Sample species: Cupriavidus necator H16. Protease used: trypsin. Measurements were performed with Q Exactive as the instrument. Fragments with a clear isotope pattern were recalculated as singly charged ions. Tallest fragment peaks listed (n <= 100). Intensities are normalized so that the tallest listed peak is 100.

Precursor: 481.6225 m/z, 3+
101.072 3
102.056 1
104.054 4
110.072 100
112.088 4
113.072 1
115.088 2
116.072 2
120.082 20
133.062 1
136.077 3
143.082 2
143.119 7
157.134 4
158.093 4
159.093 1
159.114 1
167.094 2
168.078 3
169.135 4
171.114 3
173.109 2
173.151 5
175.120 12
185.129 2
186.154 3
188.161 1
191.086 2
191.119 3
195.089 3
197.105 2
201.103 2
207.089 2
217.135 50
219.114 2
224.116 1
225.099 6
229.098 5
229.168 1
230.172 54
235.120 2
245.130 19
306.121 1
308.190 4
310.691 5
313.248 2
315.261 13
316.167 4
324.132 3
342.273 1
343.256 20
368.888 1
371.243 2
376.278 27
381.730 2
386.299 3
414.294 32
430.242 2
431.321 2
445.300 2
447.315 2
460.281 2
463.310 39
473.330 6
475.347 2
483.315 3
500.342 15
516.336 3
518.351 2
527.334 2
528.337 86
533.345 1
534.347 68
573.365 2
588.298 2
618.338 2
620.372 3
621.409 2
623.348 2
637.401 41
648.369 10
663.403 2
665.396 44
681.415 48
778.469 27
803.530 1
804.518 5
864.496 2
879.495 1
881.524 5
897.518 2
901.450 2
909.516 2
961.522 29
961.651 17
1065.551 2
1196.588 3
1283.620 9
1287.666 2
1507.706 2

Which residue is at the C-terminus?
Residue: lysine (K).

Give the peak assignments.
y1 376.28 | y2 463.31 | y3 534.35 | y4 681.42 | y5 778.47 | b1 343.26 | b2 414.29 | b3 528.34 | b4 665.40 | b5²⁺ 381.73 | b6 909.52 | y2-H2O 445.30 | y3-H2O 516.34 | y4-H2O 663.40 | y6-H2O 897.52 | b4-NH3 648.37 | a1 315.26 | a2 386.30 | a3 500.34 | a4 637.40 | a6 881.52 | internal FA-CO 191.12 | internal PF-CO 217.14 | internal FA 219.11 | internal HP 235.12 | internal PF 245.13 | internal PFA 316.17 | imm. H 110.07 | imm. F 120.08 | cleaved tag 230.17

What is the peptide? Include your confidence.
(tmt)-IANHPFASK(tmt)
Confidence in the match: very strong, 99%